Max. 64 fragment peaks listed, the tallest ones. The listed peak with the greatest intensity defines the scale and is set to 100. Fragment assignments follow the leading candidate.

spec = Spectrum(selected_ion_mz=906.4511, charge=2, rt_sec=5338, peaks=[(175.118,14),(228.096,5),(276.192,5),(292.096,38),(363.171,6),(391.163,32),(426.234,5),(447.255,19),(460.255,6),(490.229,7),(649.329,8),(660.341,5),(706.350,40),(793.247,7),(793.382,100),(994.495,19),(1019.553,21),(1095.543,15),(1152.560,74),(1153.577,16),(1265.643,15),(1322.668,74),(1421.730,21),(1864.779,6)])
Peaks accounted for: 175.118 y1+; 460.255 y4+; 994.495 y10+; 1095.543 y11+; 1152.560 y12+; 1265.643 y13+; 1322.668 y14+; 1421.730 y15+; 292.096 b3+; 391.163 b4+; 490.229 b5+; 660.341 b7+; 228.096 b3-CH4SO+; 426.234 b5-CH4SO+; 363.171 a4+
Likeliest peptide: SGM[+15.9949]VVGLGTGSTAAFAVDR, probability 99%
Mods: oxidation on M3; Precursor error: -0.4 ppm; Protein: ribose-5-phosphate isomerase (CHLRE_03g187450v5, A8IRQ1); Protein positions: 50-68; Precursor neutral mass: 1810.888 Da

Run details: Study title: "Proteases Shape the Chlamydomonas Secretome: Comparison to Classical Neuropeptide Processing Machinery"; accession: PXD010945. The biological source of the sample is Chlamydomonas reinhardtii. The sample: material: soluble secretome of mating gametes; extract: SDS-PAGE gel slice, tryptic digest. The peptides result from digestion with trypsin. The mass spectrometer used for acquisition was Orbitrap Fusion.